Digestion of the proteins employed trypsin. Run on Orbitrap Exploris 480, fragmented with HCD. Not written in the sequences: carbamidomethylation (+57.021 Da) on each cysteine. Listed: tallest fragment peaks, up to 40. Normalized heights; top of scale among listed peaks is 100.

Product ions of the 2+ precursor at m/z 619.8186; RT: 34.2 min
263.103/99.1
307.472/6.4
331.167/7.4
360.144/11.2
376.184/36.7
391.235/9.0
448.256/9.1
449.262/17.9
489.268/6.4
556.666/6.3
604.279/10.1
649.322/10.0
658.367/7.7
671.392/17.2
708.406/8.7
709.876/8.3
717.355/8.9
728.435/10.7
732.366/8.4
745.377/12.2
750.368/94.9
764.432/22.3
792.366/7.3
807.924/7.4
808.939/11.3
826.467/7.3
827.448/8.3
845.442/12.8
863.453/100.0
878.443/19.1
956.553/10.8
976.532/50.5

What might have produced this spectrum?
DFLLTEEMLK, 99%

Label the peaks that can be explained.
863.453 = y7, 263.103 = b2, 750.368 = y6, 976.532 = y8, 376.184 = b3, 845.442 = y7-H2O, 649.322 = y5, 391.235 = y3, 489.268 = b4

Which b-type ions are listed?
b2, b3 and b4.

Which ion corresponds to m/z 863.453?
mz=863.453; ion=y7; description=the last 7 residues (LTEEMLK), charge 1+

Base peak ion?
That's y7 at m/z 863.453, in other words the last 7 residues (LTEEMLK), charge 1+.

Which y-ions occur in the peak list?
y3, y5, y6, y7 and y8.